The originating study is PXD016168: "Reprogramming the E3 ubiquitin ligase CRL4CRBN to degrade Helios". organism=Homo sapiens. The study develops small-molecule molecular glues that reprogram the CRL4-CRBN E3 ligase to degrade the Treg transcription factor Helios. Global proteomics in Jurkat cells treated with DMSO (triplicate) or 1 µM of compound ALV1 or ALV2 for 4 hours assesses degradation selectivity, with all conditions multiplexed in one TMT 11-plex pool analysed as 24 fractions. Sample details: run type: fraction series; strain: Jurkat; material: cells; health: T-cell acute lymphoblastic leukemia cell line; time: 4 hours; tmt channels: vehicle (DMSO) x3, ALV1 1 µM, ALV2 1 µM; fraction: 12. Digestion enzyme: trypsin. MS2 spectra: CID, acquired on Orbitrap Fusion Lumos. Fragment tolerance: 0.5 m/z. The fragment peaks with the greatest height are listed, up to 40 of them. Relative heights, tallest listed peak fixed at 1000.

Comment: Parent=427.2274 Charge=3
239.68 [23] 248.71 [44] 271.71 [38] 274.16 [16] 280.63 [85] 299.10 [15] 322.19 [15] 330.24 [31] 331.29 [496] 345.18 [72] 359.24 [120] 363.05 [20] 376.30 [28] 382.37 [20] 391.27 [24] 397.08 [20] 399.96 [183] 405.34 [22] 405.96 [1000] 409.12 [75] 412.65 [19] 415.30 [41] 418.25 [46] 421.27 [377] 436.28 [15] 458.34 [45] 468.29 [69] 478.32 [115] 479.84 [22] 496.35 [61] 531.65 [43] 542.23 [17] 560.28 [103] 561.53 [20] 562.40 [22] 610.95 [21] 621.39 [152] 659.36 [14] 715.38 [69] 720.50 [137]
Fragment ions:
* 322.19 = y2
* 560.28 = y4
* 280.63 = y4²⁺
* 659.36 = y5
* 330.24 = y5²⁺
* 468.29 = y7²⁺
* 345.18 = b1
* 458.34 = b2
* 621.39 = b3
* 720.50 = b4
* 479.84 = b6²⁺
* 271.71 = y4-H2O²⁺
* 421.27 = p-H2O³⁺
Peptide: [+229.1629]-DLYVHTM[+15.9949]R
Confidence: very high
Modifications: a TMT 6/10/11-plex tag on the N-terminus and oxidation on M7 | Monoisotopic mass: 1278.6593 Da | Bonds covered: 5 of 7 | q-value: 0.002 | Protein match: Integrator complex subunit 8 (INTS8, Q75QN2) | Protein positions: 211-218 | Species: Homo sapiens